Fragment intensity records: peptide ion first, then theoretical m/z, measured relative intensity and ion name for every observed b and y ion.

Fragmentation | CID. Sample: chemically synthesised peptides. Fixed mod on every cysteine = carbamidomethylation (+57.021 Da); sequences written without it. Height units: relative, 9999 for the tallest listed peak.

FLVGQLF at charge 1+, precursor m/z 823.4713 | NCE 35
261.160=500 [b(2)]
279.170=300 [y(2)]
360.228=500 [b(3)]
407.229=200 [y(3)]
417.250=200 [b(4)]
464.250=600 [y(4)]
545.308=3798 [b(5)]
563.319=2400 [y(5)]
658.392=9999 [b(6)]

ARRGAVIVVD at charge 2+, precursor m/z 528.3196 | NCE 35
228.146=200 [b(2)]
233.113=500 [y(2)]
256.656=200 [b(5)(2+)]
306.190=400 [b(6)(2+)]
332.182=200 [y(3)]
362.732=1700 [b(7)(2+)]
384.247=400 [b(3)]
412.267=6401 [b(8)(2+)]
414.751=200 [y(8)(2+)]
441.268=700 [b(4)]
445.266=200 [y(4)]
461.801=9999 [b(9)(2+)]
492.801=500 [y(9)(2+)]
512.305=500 [b(5)]
544.334=100 [y(5)]
611.374=300 [b(6)]
615.371=200 [y(6)]
672.393=200 [y(7)]
724.458=300 [b(7)]
823.526=500 [b(8)]
828.494=300 [y(8)]

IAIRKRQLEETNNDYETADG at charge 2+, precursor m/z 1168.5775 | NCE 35
454.314=100 [b(4)]
582.409=100 [b(5)]
726.918=100 [b(12)(2+)]
738.510=200 [b(6)]
783.939=300 [b(13)(2+)]
841.453=5200 [b(14)(2+)]
922.984=200 [b(15)(2+)]
979.652=300 [b(8)]
987.506=1100 [b(16)(2+)]
1073.548=300 [b(18)(2+)]
1108.695=700 [b(9)]
1131.062=9999 [b(19)(2+)]
1237.738=100 [b(10)]

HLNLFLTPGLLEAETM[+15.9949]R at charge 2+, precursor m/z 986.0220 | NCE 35
365.193=366 [b(3)]
423.202=244 [y(3)]
478.277=1097 [b(4)]
518.261=122 [y(9)(2+)]
552.245=122 [y(4)]
623.282=732 [y(5)]
625.346=2317 [b(5)]
710.403=610 [b(13)(2+)]
738.430=3537 [b(6)]
752.324=488 [y(6)]
803.929=244 [y(14)(2+)]
839.477=5244 [b(7)]
865.408=975 [y(7)]
917.493=244 [y(16)(2+)]
936.530=244 [b(8)]
978.492=1463 [y(8)]
1035.514=488 [y(9)]
1106.636=488 [b(10)]
1132.567=9999 [y(10)]
1219.720=488 [b(11)]
1233.614=4633 [y(11)]
1346.698=3049 [y(12)]
1348.762=1341 [b(12)]
1419.799=122 [b(13)]
1493.767=1830 [y(13)]
1548.842=366 [b(14)]
1606.851=732 [y(14)]
1720.894=1586 [y(15)]

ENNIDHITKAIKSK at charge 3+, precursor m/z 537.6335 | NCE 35
181.624=200 [y(3)(2+)]
234.145=1999 [y(2)]
238.166=200 [y(4)(2+)]
244.093=2199 [b(2)]
273.684=400 [y(5)(2+)]
337.732=200 [y(6)(2+)]
358.136=300 [b(3)]
362.240=2600 [y(3)]
388.255=300 [y(7)(2+)]
418.698=800 [b(7)(2+)]
444.797=4199 [y(8)(2+)]
469.222=700 [b(8)(2+)]
471.220=1300 [b(4)]
475.324=6899 [y(4)]
513.327=4399 [y(9)(2+)]
533.270=1300 [b(9)(2+)]
546.361=7099 [y(5)]
568.788=800 [b(10)(2+)]
570.840=9999 [y(10)(2+)]
586.247=900 [b(5)]
625.330=900 [b(11)(2+)]
627.382=300 [y(11)(2+)]
674.456=1000 [y(6)]
684.404=9101 [y(12)(2+)]
689.378=800 [b(12)(2+)]
723.306=600 [b(6)]
732.894=5200 [b(13)(2+)]
741.425=1700 [y(13)(2+)]
775.504=200 [y(7)]
888.588=200 [y(8)]
1249.654=200 [b(11)]

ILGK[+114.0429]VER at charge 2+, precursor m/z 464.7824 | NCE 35
175.119=400 [y(1)]
227.175=2199 [b(2)]
284.197=200 [b(3)]
304.162=700 [y(2)]
323.188=100 [y(4)(2+)]
351.698=1899 [y(5)(2+)]
403.230=1100 [y(3)]
408.240=2700 [y(6)(2+)]
526.335=700 [b(4)]
625.403=700 [b(5)]
645.368=500 [y(4)]
702.389=9999 [y(5)]
754.446=600 [b(6)]
815.473=800 [y(6)]

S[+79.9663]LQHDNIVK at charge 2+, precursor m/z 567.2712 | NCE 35
246.181=1800 [y(2)]
273.607=300 [b(4)(2+)]
281.090=300 [b(2)]
294.671=600 [y(5)(2+)]
331.121=100 [b(5)(2+)]
359.265=800 [y(3)]
363.201=900 [y(6)(2+)]
388.142=400 [b(6)(2+)]
409.148=1100 [b(3)]
427.230=3601 [y(7)(2+)]
444.684=1800 [b(7)(2+)]
473.308=9398 [y(4)]
483.772=7402 [y(8)(2+)]
494.218=1700 [b(8)(2+)]
546.207=3601 [b(4)]
588.335=2500 [y(5)]
661.234=1800 [b(5)]
725.394=9999 [y(6)]
775.277=600 [b(6)]
853.453=500 [y(7)]
888.361=2600 [b(7)]
987.430=4199 [b(8)]

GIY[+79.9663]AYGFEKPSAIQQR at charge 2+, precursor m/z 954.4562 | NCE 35
303.178=200 [y(2)]
414.142=1200 [b(3)]
431.236=800 [y(3)]
485.180=800 [b(4)]
528.793=200 [y(9)(2+)]
544.320=600 [y(4)]
615.357=500 [y(5)]
630.838=300 [y(11)(2+)]
648.243=500 [b(5)]
702.389=400 [y(6)]
705.264=400 [b(6)]
712.370=900 [y(12)(2+)]
739.342=500 [b(13)(2+)]
747.889=1100 [y(13)(2+)]
799.442=9999 [y(7)]
852.333=900 [b(7)]
867.400=200 [b(15)(2+)]
869.403=1400 [y(14)(2+)]
925.945=100 [y(15)(2+)]
927.537=3501 [y(8)]
981.375=1400 [b(8)]
1056.580=2099 [y(9)]
1109.470=1000 [b(9)]
1203.648=1100 [y(10)]
1206.523=100 [b(10)]
1260.670=3401 [y(11)]
1293.555=200 [b(11)]
1364.592=300 [b(12)]
1423.733=1000 [y(12)]
1477.676=900 [b(13)]
1494.770=200 [y(13)]
1605.735=400 [b(14)]
1733.793=400 [b(15)]

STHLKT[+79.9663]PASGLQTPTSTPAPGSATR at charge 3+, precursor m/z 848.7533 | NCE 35
276.167=100 [y(2)]
294.659=100 [y(6)(2+)]
326.146=600 [b(3)]
330.177=100 [y(7)(2+)]
347.204=100 [y(3)]
374.673=200 [b(6)(2+)]
378.704=300 [y(8)(2+)]
423.199=200 [b(7)(2+)]
429.227=400 [y(9)(2+)]
434.236=200 [y(4)]
439.230=1000 [b(4)]
458.718=300 [b(8)(2+)]
472.743=300 [y(10)(2+)]
491.257=300 [y(5)]
502.234=400 [b(9)(2+)]
523.267=100 [y(11)(2+)]
530.745=500 [b(10)(2+)]
567.325=800 [b(5)]
571.794=2300 [y(12)(2+)]
587.287=800 [b(11)(2+)]
588.310=2900 [y(6)]
622.318=1300 [y(13)(2+)]
651.316=1200 [b(12)(2+)]
659.347=600 [y(7)]
686.347=600 [y(14)(2+)]
701.840=3899 [b(13)(2+)]
742.889=600 [y(15)(2+)]
748.339=1000 [b(6)]
750.366=1600 [b(14)(2+)]
756.400=9999 [y(8)]
771.400=800 [y(16)(2+)]
814.916=1000 [y(17)(2+)]
857.448=1500 [y(9)]
894.930=1200 [b(17)(2+)]
898.961=2199 [y(19)(2+)]
916.429=1000 [b(8)]
944.480=1400 [y(10)]
978.975=1200 [b(19)(2+)]
989.468=300 [y(20)(2+)]
1003.461=600 [b(9)]
1027.501=400 [b(20)(2+)]
1045.527=600 [y(11)]
1053.515=800 [y(21)(2+)]
1056.012=200 [b(21)(2+)]
1060.482=200 [b(10)]
1099.528=500 [b(22)(2+)]
1110.057=800 [y(22)(2+)]
1135.047=300 [b(23)(2+)]
1142.580=6801 [y(12)]
1173.566=500 [b(11)]
1178.586=200 [y(23)(2+)]
1185.570=100 [b(24)(2+)]
1243.628=1400 [y(13)]
1301.625=400 [b(12)]
1371.686=200 [y(14)]
1402.673=600 [b(13)]

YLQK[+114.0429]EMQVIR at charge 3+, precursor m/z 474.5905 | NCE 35
175.119=900 [y(1)]
258.169=600 [y(4)(2+)]
277.155=4199 [b(2)]
288.203=3100 [y(2)]
324.179=2600 [b(4)(2+)]
387.271=6801 [y(3)]
388.701=2800 [b(5)(2+)]
405.213=1800 [b(3)]
454.221=3899 [b(6)(2+)]
509.279=4099 [y(7)(2+)]
515.330=8197 [y(4)]
518.250=1999 [b(7)(2+)]
567.784=1800 [b(8)(2+)]
573.308=9999 [y(8)(2+)]
624.326=500 [b(9)(2+)]
629.850=1500 [y(9)(2+)]
646.370=2700 [y(5)]
647.351=1700 [b(4)]
775.413=500 [y(6)]
776.394=1700 [b(5)]
907.434=500 [b(6)]

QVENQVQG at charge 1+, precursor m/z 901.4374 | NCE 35
303.166=286 [y(3)]
431.225=286 [y(4)]
471.220=2571 [b(4)]
545.268=1142 [y(5)]
599.278=4570 [b(5)]
674.310=1714 [y(6)]
698.347=9999 [b(6)]
826.405=8568 [b(7)]

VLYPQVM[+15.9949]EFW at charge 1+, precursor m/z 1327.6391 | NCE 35
601.334=1000 [b(5)]
628.244=100 [y(4)]
700.403=1000 [b(6)]
727.312=300 [y(5)]
847.438=1300 [b(7)]
952.423=9999 [y(7)]
976.481=1700 [b(8)]
1115.487=4399 [y(8)]
1123.549=4699 [b(9)]

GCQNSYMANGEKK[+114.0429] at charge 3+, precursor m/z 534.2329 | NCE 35
195.129=200 [y(2)(2+)]
218.059=1999 [b(2)]
261.156=300 [y(1)]
288.161=300 [y(4)(2+)]
345.182=1300 [y(5)(2+)]
346.118=400 [b(3)]
380.701=1800 [y(6)(2+)]
389.251=2400 [y(2)]
446.221=2800 [y(7)(2+)]
460.161=1000 [b(4)]
518.293=3100 [y(3)]
527.753=6498 [y(8)(2+)]
547.193=1000 [b(5)]
571.269=1600 [y(9)(2+)]
575.315=3601 [y(4)]
628.290=4399 [y(10)(2+)]
670.772=800 [b(12)(2+)]
689.358=4299 [y(5)]
692.320=9999 [y(11)(2+)]
710.256=3601 [b(6)]
760.395=3100 [y(6)]
772.335=200 [y(12)(2+)]
841.297=1400 [b(7)]
891.435=800 [y(7)]
912.334=600 [b(8)]

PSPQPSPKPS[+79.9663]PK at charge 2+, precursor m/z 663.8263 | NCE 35
244.166=100 [y(2)]
410.203=900 [b(4)]
411.164=200 [y(3)]
458.748=200 [b(9)(2+)]
508.217=100 [y(4)]
523.258=1500 [y(9)(2+)]
571.784=4899 [y(10)(2+)]
615.300=9999 [y(11)(2+)]
636.312=100 [y(5)]
819.436=500 [b(8)]
820.396=300 [y(7)]
917.449=1600 [y(8)]
1142.561=100 [y(10)]